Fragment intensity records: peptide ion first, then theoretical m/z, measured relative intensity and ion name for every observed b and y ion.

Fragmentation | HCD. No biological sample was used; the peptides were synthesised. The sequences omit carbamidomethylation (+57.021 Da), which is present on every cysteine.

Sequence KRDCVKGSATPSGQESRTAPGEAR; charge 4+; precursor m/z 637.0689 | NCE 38
175.119: 0.08 <y1> / 246.156: 0.28 <y2> / 265.140: 0.02 <y5²⁺> / 285.203: 0.02 <b2> / 394.216: 0.11 <b6²⁺>
400.230: 0.05 <b3> / 422.727: 0.07 <b7²⁺> / 466.243: 0.05 <b8²⁺> / 472.749: 0.12 <y9²⁺> / 481.571: 0.12 <y14³⁺>
501.761: 0.05 <b9²⁺> / 529.273: 0.10 <y5> / 552.285: 0.07 <b10²⁺> / 560.261: 0.03 <b4> / 600.310: 0.06 <y6>
601.300: 0.03 <y11²⁺> / 629.810: 0.09 <y12²⁺> / 659.329: 0.15 <b5> / 673.326: 0.27 <y13²⁺> / 701.358: 0.04 <y7>
721.853: 1.00 <y14²⁺> / 772.377: 0.20 <y15²⁺> / 787.424: 0.08 <b6> / 801.389: 0.02 <b15²⁺> / 807.895: 0.10 <y16²⁺>
851.411: 0.09 <y17²⁺> / 879.922: 0.31 <y18²⁺> / 943.969: 0.04 <y19²⁺> / 944.491: 0.03 <y9>

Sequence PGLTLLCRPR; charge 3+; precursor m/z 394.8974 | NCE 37
155.081: 0.52 <b2> / 175.119: 0.34 <y1> / 268.166: 0.07 <b3> / 351.197: 0.19 <y5²⁺> / 407.739: 0.25 <y6²⁺>
458.263: 0.41 <y7²⁺> / 482.297: 0.07 <b5> / 514.805: 0.22 <y8²⁺> / 543.316: 1.00 <y9²⁺> / 588.303: 0.18 <y4>
701.388: 0.19 <y5> / 814.472: 0.17 <y6> / 915.519: 0.09 <y7>

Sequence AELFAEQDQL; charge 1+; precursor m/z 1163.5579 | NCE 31
201.087: 0.68 <b2> / 260.160: 0.18 <y2> / 314.171: 1.00 <b3> / 375.187: 0.12 <y3> / 461.239: 0.47 <b4>
503.246: 0.16 <y4> / 532.277: 0.30 <b5> / 632.289: 0.05 <y5> / 661.319: 0.29 <b6> / 789.378: 0.09 <b7>
904.405: 0.12 <b8>

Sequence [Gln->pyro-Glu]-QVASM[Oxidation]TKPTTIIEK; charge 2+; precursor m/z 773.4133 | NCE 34
147.113: 0.63 <y1> / 211.108: 0.05 <b2> / 276.155: 0.70 <y2> / 282.145: 0.43 <b3> / 369.177: 0.28 <b4>
389.239: 0.48 <y3> / 465.287: 0.05 <y8²⁺> / 502.324: 0.11 <y4> / 515.811: 0.02 <y9²⁺> / 516.212: 0.10 <b5>
589.328: 0.05 <y10²⁺> / 603.371: 0.09 <y5> / 617.260: 0.16 <b6> / 632.844: 0.10 <y11²⁺> / 668.363: 0.06 <y12²⁺>
704.419: 0.04 <y6> / 745.355: 0.08 <b7> / 801.472: 1.00 <y7> / 929.567: 0.20 <y8> / 943.455: 0.04 <b9>
1030.614: 0.21 <y9> / 1044.503: 0.16 <b10> / 1157.587: 0.14 <b11> / 1177.650: 0.03 <y10> / 1270.671: 0.05 <b12>
1335.719: 0.04 <y12> / 1399.714: 0.02 <b13>

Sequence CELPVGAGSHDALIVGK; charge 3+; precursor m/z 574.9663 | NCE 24
204.134: 0.04 <y2> / 290.081: 0.35 <b2> / 303.203: 0.04 <y3> / 403.165: 0.24 <b3> / 498.777: 0.02 <y10²⁺>
562.807: 0.10 <y12²⁺> / 612.341: 0.04 <y13²⁺> / 660.867: 1.00 <y14²⁺> / 717.409: 0.49 <y15²⁺> / 760.382: 0.02 <b15²⁺>
781.930: 0.04 <y16²⁺>

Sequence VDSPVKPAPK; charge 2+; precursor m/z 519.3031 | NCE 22
215.103: 0.08 <b2> / 244.166: 0.05 <y2> / 302.135: 0.07 <b3> / 368.739: 0.13 <y7²⁺> / 412.255: 1.00 <y4>
469.769: 0.11 <y9²⁺> / 498.256: 0.02 <b5> / 540.350: 0.02 <y5> / 626.351: 0.01 <b6> / 639.419: 0.01 <y6>
736.472: 0.10 <y7> / 794.441: 0.04 <b8> / 823.504: 0.05 <y8> / 938.531: 0.02 <y9>

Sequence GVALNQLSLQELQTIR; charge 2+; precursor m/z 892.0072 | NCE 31
157.097: 0.16 <b2> / 175.119: 0.23 <y1> / 228.134: 0.56 <b3> / 288.203: 0.07 <y2> / 341.218: 0.07 <b4>
389.251: 0.17 <y3> / 455.261: 0.04 <b5> / 517.309: 0.16 <y4> / 583.320: 0.05 <b6> / 630.393: 0.19 <y5>
696.404: 0.04 <b7> / 759.436: 0.20 <y6> / 783.436: 0.01 <b8> / 887.495: 0.38 <y7> / 1000.579: 0.29 <y8>
1087.611: 1.00 <y9> / 1200.695: 0.55 <y10> / 1328.753: 0.23 <y11> / 1442.796: 0.34 <y12> / 1555.880: 0.03 <y13>
1626.917: 0.02 <y14>

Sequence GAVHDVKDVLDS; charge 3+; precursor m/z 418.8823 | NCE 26
106.050: 1.00 <y1> / 129.066: 0.10 <b2> / 221.077: 0.44 <y2> / 228.134: 0.03 <b3> / 354.195: 0.04 <b7²⁺>
365.193: 0.12 <b4> / 411.709: 0.27 <b8²⁺> / 433.229: 0.01 <y4> / 461.243: 0.71 <b9²⁺> / 480.220: 0.27 <b5>
514.256: 0.03 <y9²⁺> / 517.785: 0.28 <b10²⁺> / 563.791: 0.06 <y10²⁺> / 575.299: 0.69 <b11²⁺> / 579.289: 0.19 <b6>
707.383: 0.07 <b7> / 822.410: 0.10 <b8> / 921.479: 0.07 <b9>

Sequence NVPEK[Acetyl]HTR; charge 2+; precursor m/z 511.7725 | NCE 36
175.119: 0.04 <y1> / 214.119: 0.07 <b2> / 276.167: 0.06 <y2> / 292.169: 0.03 <y4²⁺> / 356.690: 0.03 <y5²⁺>
405.217: 0.61 <y6²⁺> / 413.226: 0.08 <y3> / 583.331: 0.22 <y4> / 712.374: 0.17 <y5> / 809.426: 1.00 <y6>